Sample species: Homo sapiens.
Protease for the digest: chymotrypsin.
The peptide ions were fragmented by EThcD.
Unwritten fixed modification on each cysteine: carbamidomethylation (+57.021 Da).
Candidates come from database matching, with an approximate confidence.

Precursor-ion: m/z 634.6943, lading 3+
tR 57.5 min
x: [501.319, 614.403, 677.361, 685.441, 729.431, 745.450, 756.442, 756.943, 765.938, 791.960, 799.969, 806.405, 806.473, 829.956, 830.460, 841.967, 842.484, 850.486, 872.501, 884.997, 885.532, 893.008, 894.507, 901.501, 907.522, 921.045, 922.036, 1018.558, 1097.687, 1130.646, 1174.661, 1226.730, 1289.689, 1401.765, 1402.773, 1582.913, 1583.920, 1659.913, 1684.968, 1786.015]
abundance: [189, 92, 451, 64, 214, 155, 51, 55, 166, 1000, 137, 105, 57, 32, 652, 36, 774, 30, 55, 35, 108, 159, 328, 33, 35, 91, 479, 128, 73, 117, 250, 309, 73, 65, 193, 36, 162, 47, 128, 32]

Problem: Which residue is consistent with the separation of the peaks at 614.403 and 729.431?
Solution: The observed gap, 115.028, agrees with the residue mass of aspartate (D), 115.027.

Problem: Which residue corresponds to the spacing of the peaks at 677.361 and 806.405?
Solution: It works out to 129.044, which fits glutamate (E) (residue mass 129.043).

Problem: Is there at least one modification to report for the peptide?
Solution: No, there is none to report.

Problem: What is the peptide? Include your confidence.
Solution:
1) TTTAEREIVRDIKEKL (confident)

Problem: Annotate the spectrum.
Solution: y6 745.450 | y13^2 799.969 | y14^2 850.486 | z4 501.319 | z5 614.403 | z6 729.431 | z7 885.532 | z9 1097.687 | z10 1226.730 | z12^2 756.442 | z13 1582.913 | z13^2 791.960 | z14^2 842.484 | z15^2 893.008 | c6 677.361 | c7 806.405 | c9 1018.558 | c10 1174.661 | c11 1289.689 | c12 1402.773 | c13^2 765.938 | c14 1659.913 | c14^2 830.460 | c15^2 894.507 | z13+H 1583.920 | z14+H 1684.968 | z15+H 1786.015 | c12-H 1401.765 | z12^2+i 756.943